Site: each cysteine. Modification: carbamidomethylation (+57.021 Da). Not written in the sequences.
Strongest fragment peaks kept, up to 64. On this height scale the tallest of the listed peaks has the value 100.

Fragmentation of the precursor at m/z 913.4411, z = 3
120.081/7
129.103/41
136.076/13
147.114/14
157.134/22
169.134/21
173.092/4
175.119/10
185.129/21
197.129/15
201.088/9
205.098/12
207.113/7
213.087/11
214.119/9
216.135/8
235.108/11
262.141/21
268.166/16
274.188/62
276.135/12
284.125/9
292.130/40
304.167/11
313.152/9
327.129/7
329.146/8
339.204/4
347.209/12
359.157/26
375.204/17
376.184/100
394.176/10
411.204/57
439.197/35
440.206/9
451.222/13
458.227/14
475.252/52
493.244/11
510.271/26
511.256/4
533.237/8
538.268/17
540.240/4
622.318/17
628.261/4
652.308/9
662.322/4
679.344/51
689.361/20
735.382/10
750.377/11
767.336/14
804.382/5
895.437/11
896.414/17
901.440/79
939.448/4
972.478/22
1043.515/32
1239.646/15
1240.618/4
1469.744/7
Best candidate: SKPSQPDAQQSTDEPVAAPDATGADVR (prob. 90%)
Modified residues: none
Chemical formula: C112H180N34O46
Theoretical neutral mass: 2737.2791 Da
Matched intensity: 30%
Backbone bonds with an ion: 10 of 26
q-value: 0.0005
Protein match: AMP-activated protein kinase glycogen-binding domain-containing protein (NCU06247, Q7SBR0)
Measured neutral mass: 2737.301 Da
Order taken from the database: S1-K2, P3-Q9, Q10-E14, P15-V16, A21-D25
Marked peaks:
ion	m/z
y9+	901.440
y2+	274.188
y11+	1043.515
b5-H2O+	510.271
y10+	972.478
y7+	689.361
internal-PVA	268.166
y13+	1239.646
y9++	451.222
b6-H2O++	304.167
y1+	175.119
internal-PSQ	313.152
internal-PDA	284.125
b2+	216.135
y8+	804.382
b5-NH3+	511.256
internal-PDAQQ	540.240
internal-PVAA	339.204
b9+	939.448

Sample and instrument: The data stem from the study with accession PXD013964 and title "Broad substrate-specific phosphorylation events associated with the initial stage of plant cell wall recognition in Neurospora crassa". Organism(s): Neurospora crassa. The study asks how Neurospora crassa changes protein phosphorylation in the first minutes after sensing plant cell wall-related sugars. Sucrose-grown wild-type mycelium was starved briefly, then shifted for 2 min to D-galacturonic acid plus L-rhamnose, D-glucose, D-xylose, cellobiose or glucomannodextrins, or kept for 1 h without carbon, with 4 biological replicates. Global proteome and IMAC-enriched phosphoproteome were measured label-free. The sample: strain: FGSC 2489; genotype: wild type; medium: Vogel's salts, pre-grown on 2% sucrose; treatment: D-xylose; dose: 2 mM; time: 2 minute. The enzyme used for digestion was trypsin. The measurements were made on Q Exactive.